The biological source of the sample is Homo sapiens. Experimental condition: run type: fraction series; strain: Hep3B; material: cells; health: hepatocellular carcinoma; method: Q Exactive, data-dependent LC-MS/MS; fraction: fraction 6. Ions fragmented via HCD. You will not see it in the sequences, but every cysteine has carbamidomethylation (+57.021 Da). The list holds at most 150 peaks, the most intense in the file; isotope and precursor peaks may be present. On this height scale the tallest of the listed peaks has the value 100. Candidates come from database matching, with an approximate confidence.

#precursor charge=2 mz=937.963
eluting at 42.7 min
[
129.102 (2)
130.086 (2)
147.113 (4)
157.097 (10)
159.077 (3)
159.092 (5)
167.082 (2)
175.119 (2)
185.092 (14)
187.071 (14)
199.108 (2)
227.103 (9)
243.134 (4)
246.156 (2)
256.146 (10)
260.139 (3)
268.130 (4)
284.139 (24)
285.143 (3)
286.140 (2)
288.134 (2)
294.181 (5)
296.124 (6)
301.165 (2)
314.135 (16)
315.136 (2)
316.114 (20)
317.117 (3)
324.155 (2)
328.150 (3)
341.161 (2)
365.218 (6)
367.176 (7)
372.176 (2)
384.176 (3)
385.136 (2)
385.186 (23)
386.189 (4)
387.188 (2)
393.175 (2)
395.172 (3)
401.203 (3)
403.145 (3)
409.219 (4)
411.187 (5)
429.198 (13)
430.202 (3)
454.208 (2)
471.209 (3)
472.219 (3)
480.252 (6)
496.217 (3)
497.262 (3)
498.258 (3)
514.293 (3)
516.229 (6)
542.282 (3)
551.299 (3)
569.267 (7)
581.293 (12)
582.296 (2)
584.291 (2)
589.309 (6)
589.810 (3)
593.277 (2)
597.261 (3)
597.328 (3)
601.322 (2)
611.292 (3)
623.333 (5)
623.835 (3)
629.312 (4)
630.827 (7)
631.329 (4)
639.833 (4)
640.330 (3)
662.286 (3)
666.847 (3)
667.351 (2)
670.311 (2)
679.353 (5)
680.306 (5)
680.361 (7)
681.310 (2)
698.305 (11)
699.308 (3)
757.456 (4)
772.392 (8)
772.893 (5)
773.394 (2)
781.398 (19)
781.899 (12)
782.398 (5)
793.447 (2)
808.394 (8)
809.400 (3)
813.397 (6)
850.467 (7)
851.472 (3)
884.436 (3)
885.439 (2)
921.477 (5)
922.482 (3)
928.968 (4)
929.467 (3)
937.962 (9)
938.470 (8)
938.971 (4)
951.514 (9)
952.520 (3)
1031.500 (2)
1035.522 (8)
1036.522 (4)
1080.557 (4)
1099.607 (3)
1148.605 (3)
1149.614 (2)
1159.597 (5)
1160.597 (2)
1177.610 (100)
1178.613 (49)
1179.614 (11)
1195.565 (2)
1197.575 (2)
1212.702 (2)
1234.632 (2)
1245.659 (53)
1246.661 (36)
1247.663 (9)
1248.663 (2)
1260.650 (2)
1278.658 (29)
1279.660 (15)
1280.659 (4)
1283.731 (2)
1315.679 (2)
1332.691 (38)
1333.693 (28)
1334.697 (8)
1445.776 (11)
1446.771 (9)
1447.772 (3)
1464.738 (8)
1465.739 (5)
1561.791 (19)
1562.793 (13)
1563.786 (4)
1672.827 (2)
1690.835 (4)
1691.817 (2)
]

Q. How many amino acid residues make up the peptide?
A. 17 residues.

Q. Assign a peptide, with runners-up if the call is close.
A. {"SPEPWTPETGLVTDAFK": "confident"}

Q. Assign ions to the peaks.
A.
  1177.610 y11
  1178.613 y11 isotope
  1278.658 y12
  284.139 int. PW
  385.186 int. PWT
  1561.791 y14
  781.398 y14^2
  314.135 b3
  1279.660 y12 isotope
  185.092 b2
  187.071 int. DA
  1562.793 y14 isotope
  429.198 int. TPET
  581.293 y5
  781.899 y14^2 isotope
  1179.614 y11 2nd isotope
  157.097 a2
  256.146 int. PW-28
  227.103 int. PE
  951.514 y9
  937.962 prec^2
  772.392 y14-18^2
  938.470 prec^2 isotope
  1464.738 y13
  850.467 y8
  680.361 y6
  367.176 int. PWT-18
  630.827 y12-18^2
  589.309 y11^2
  296.124 b3-18
  365.218 y3
  680.306 b6-18
  411.187 b4
  772.893 y14-18^2 isotope
  294.181 y2
  1159.597 y11-18
  782.398 y14^2 2nd isotope
  1465.739 y13 isotope
  159.092 imm(W)
  938.971 prec^2 2nd isotope
  631.329 y12-18^2 isotope
  1563.786 y14 2nd isotope
  1080.557 y10
  639.833 y12^2
  386.189 int. PWT isotope
  1280.659 y12 2nd isotope
  147.113 y1
  1690.835 y15
  401.203 int. ETGL
  597.328 int. PETGLV
  640.330 y12^2 isotope
  952.520 y9 isotope
  597.261 b5
  159.077 int. TG
  285.143 int. PW isotope
  498.258 int. PETGL
  851.472 y8 isotope
  260.139 int. WT-28
  589.810 y11^2 isotope
  430.202 int. TPET isotope
  328.150 int. TPE
  1672.827 y15-18
  582.296 y5 isotope
  199.108 int. TP
  288.134 int. WT
  1195.565 b11
  286.140 a3
  1260.650 y12-18
  129.102 y1-18
  1160.597 y11-18 isotope
  387.188 int. VTDA
  793.447 y7
  393.175 b4-18
  773.394 y14-18^2 2nd isotope
  167.082 b2-18
  315.136 b3 isotope
  681.310 b6-18 isotope
  324.155 int. PEP
  130.086 y1-17

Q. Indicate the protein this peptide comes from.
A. Fatty acid CoA ligase Acsl3 (ACSL3, O95573), residues 683 to 699; it is shared, with other genes numbering 1.

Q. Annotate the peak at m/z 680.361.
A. m/z 680.361 is identified as y6, representing the last 6 residues (VTDAFK), charge 1+.